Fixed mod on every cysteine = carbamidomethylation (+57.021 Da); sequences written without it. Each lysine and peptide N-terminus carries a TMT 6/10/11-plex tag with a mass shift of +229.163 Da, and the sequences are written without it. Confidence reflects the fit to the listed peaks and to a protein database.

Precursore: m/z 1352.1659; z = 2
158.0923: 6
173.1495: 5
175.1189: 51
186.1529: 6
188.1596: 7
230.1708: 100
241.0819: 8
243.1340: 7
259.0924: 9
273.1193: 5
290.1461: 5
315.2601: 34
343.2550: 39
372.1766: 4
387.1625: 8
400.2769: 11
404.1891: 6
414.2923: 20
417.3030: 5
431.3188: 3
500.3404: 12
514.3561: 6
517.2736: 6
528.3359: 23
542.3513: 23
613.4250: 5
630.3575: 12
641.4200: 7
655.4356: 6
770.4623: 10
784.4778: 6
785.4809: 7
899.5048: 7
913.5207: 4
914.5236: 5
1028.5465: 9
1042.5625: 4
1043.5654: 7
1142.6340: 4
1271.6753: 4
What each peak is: 175.1189 [y1 +R]; 290.1461 [y2 +D]; 404.1891 [y3 +N]; 517.2736 [y4 +L]; 630.3575 [y5 +L]; 343.2550 [b1 +L]; 400.2769 [b2 +G]; 528.3359 [b3 +Q]; 641.4200 [b4 +L]; 770.4623 [b5 +E]; 899.5048 [b6 +E]; 1028.5465 [b7 +E]; 158.0923 [y1-17]; 273.1193 [y2-17]; 387.1625 [y3-17]; 315.2601 [a1]; 500.3404 [a3]; 613.4250 [a4]; 241.0819 [internal-EE-18]; 243.1340 [internal-LE]; 259.0924 [internal-EE]; 372.1766 [internal-LEE]; 230.1708 [intact tag]
Candidates: {"LGQLEEELEEEQSNSELLNDR": "90%"}
Mods: only the fixed ones
Formula: C109[13C]4H184N29[15N]O46
Calculated mass: 2702.3086 Da
Error: +3.2 ppm
Source protein: Myosin-14 (MYH14, Q7Z406)
Location: 1755-1775
Species: Homo sapiens

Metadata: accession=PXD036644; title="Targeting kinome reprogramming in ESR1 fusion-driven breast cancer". The study's record names Homo sapiens and Mus musculus. Enzymatic digestion was performed using trypsin. Mass spectrometer: LTQ Orbitrap. Fragmentation method: HCD.